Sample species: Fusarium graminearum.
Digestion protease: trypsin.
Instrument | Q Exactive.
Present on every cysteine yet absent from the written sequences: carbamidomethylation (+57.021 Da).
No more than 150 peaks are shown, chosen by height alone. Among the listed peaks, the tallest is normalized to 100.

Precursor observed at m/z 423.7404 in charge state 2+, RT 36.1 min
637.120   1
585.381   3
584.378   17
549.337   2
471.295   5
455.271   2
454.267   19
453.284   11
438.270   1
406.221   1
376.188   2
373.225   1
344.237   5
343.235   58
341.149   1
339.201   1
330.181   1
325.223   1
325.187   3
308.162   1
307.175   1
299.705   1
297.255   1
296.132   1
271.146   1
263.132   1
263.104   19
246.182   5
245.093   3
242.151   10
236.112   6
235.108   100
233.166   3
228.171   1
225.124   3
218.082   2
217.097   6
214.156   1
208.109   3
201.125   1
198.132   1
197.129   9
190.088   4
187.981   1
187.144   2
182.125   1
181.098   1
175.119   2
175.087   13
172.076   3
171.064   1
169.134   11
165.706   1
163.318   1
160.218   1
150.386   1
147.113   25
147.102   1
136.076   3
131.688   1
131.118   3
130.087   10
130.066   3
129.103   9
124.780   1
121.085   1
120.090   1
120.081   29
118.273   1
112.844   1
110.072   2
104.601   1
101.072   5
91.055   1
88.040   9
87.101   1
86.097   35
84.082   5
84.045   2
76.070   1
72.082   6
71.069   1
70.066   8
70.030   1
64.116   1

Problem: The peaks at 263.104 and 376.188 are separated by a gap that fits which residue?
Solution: The interval measures 113.084 and matches leucine or isoleucine (L/I), residue mass 113.084.

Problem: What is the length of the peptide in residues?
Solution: A total of 7 residues.

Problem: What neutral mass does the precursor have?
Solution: By the relation M = (m/z − 1.00728) × 2, M is 845.466 Da.

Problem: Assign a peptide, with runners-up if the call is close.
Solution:
* DFLQPVK: 0.99

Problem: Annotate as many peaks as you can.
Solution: [(235.108, "a2"), (343.235, "y3"), (86.097, "immonium L/I"), (120.081, "immonium F"), (147.113, "y1"), (263.104, "b2"), (454.267, "y4-NH3"), (584.378, "y5"), (169.134, "int PV-CO"), (453.284, "y4-H2O"), (130.087, "y1-NH3"), (242.151, "int LQ"), (197.129, "int PV"), (129.103, "y1-H2O"), (88.040, "a1"), (70.066, "immonium P"), (236.112, "a2 M+1"), (72.082, "immonium V"), (101.072, "immonium Q"), (246.182, "y2"), (471.295, "y4"), (344.237, "y3 M+1"), (84.082, "immonium K-NH3"), (325.187, "int QPV"), (245.093, "b2-H2O"), (585.381, "y5 M+1"), (84.045, "immonium Q-NH3"), (455.271, "y4-NH3 M+1"), (376.188, "b3"), (198.132, "int PV M+1"), (325.223, "y3-H2O"), (339.201, "int LQP"), (214.156, "int LQ-CO"), (121.085, "immonium F M+1"), (228.171, "y2-H2O"), (87.101, "immonium L/I M+1"), (438.270, "int LQPV"), (71.069, "immonium P M+1")]

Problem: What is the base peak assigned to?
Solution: Peak at m/z 235.108, assigned a2: the first 2 residues (DF), charge 1+, minus CO.